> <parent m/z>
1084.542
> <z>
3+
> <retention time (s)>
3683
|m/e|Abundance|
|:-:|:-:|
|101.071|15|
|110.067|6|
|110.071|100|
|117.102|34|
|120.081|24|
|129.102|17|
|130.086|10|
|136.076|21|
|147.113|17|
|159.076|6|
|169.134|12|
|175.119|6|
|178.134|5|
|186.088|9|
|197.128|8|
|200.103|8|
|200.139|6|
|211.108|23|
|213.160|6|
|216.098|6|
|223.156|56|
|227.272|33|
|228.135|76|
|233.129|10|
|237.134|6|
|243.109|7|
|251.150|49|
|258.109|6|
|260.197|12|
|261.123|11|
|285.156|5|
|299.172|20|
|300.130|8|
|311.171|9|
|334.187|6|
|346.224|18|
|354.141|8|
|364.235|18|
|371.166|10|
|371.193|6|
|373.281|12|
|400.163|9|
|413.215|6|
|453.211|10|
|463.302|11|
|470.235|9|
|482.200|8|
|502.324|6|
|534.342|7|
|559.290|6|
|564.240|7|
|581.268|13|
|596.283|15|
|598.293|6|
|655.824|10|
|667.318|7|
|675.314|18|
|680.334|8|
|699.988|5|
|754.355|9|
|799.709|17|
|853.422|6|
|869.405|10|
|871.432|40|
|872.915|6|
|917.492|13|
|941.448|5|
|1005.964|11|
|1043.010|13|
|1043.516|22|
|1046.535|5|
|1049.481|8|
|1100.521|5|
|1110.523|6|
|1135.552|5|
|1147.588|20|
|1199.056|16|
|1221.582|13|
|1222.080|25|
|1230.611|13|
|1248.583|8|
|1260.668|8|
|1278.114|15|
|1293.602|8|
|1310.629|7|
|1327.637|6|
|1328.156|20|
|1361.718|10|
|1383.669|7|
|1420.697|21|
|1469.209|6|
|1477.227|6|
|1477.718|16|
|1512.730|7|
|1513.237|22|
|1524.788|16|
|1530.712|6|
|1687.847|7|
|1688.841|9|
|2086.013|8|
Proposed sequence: VQANGQVINQDPYHYYTITESAEQELIK - 90%
PTMs: none
Monoisotopic mass: 3250.5782 Da
Matched intensity: 48%
Bond coverage: 20 of 27
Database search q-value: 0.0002
Observed mass: 3250.604 Da
Annotated peaks:
101.07: Q immonium
110.07: H immonium
129.10: y1-H2O+
130.09: y1-NH3+
136.08: Y immonium
147.11: y1+
200.14: a2+
211.11: b2-NH3+
228.14: b2+
243.11: ANG internal
260.20: y2+
285.16: GQV internal
299.17: b3+
300.13: NGQ internal
371.17: QANG internal
371.19: QEL internal
373.28: y3+
413.22: b4+
453.21: b5-NH3+
470.24: b5+
502.32: y4+
581.27: b6-NH3+
598.29: b6+
680.33: b7-NH3+
917.49: y8+
1043.01: y17++
1043.52: y17++ isotope
1046.54: y9+
1100.52: y18++
1147.59: y10+
1221.58: y20++
1222.08: y20++ isotope
1260.67: y11+
1278.11: y21++
1327.64: y22++
1361.72: y12+
1477.23: y25++
1477.72: y25++ isotope
1512.73: y26++
1513.24: y26++ isotope
1524.79: y13+
1687.85: y14+
1688.84: y14+ isotope

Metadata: Digestion was done with trypsin. Spectra were acquired by HCD fragmentation.